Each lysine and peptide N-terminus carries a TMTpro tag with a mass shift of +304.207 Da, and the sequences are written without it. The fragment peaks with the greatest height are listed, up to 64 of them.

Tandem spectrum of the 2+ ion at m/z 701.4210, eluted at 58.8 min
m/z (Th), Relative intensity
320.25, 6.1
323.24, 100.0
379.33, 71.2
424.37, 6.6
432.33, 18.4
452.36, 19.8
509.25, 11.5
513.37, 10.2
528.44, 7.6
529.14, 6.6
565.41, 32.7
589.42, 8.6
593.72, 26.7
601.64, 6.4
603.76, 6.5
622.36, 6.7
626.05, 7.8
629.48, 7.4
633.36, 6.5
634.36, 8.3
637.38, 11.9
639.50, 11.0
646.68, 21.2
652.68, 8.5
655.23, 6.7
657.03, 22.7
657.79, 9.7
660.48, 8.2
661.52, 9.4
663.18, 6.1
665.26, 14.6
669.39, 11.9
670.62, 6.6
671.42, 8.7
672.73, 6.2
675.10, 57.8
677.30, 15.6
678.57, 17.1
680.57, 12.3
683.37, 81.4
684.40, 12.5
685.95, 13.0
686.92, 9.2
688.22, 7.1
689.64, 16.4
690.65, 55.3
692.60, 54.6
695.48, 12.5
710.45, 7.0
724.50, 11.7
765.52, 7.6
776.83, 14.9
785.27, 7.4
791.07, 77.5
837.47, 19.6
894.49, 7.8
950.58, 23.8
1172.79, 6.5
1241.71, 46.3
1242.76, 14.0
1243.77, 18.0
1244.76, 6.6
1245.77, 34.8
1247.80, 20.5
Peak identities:
565.41 → y3
678.57 → y4
765.52 → y5
950.58 → y7
452.36 → b1
509.25 → b2
637.38 → b3
724.50 → b4
837.47 → b5
894.49 → b6
660.48 → y4-H2O
424.37 → a1
692.60 → prec-H2O++
Peptide: FGQSIGGK (fairly confident, 90%)
Modified residues: only the fixed ones | Chemical formula: C51[13C]14H106N12[15N]4O17 | Theoretical neutral mass: 1400.8273 Da | Share of listed intensity explained: 19% | Bond coverage: 6 of 7 | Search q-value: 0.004 | Source protein: Kazachoc, isoform G (kcc, A0A0B4LGD3) | Location: 446-453 | Neutral mass: 1400.827 Da

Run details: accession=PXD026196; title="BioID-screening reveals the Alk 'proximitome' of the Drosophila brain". The sample was obtained from Drosophila melanogaster. Recorded for this sample: material: larval brain; extract: streptavidin pull-down of biotinylated proteins. enzyme=trypsin. The measurements used Orbitrap Fusion Lumos as the mass spectrometer and CID for fragmentation. Expect fragment mass errors of up to 0.5 m/z.